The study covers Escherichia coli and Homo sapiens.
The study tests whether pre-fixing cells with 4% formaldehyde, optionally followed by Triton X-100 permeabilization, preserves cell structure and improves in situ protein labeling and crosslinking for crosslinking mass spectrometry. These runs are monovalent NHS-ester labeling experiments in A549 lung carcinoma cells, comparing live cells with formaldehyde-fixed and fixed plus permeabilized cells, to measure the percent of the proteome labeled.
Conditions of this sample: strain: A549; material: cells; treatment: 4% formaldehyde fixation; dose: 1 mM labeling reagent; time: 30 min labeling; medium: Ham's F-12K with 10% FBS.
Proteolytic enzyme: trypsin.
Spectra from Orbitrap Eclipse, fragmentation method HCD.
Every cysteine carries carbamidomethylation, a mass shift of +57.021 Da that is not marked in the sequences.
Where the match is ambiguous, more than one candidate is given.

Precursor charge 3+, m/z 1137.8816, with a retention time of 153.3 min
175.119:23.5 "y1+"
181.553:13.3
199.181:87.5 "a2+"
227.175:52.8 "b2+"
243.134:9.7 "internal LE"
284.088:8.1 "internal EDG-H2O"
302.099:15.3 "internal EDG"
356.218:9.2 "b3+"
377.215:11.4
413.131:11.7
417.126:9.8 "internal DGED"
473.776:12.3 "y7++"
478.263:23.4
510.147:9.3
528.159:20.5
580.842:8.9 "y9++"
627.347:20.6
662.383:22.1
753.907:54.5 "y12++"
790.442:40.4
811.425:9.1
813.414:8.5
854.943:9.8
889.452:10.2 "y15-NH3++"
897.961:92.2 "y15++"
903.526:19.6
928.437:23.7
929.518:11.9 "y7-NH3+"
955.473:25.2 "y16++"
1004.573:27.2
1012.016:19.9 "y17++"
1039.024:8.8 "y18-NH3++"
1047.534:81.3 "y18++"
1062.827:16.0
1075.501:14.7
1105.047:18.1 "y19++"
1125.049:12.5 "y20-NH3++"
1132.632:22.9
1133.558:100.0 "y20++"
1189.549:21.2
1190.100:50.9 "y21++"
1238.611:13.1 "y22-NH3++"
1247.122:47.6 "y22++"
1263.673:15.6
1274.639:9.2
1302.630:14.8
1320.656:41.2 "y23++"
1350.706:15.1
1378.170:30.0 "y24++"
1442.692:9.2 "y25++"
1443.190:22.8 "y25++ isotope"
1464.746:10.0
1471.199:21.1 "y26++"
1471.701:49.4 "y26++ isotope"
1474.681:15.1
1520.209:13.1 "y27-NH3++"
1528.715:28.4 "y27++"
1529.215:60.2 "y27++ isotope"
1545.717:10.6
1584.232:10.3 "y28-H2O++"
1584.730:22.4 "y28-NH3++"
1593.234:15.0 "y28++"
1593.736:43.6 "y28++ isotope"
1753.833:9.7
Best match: LLEDGEDFNLGDALDSSNSMQTIQK[Propionyl]TTTRR
Probability correct: 85%
Runners-up: something unlisted (15%)
Modifications: propionylation on K25
Calculated monoisotopic mass: 3410.6260 Da
Error: -0.9 ppm
Intensity explained: 72%
Bond coverage: 18 of 29
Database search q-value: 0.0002
Species: Homo sapiens
Precursor neutral mass: 3410.623 Da
Residues whose order the peaks leave open: S16-N18, S19-Q21, T22-I23, Q24-R29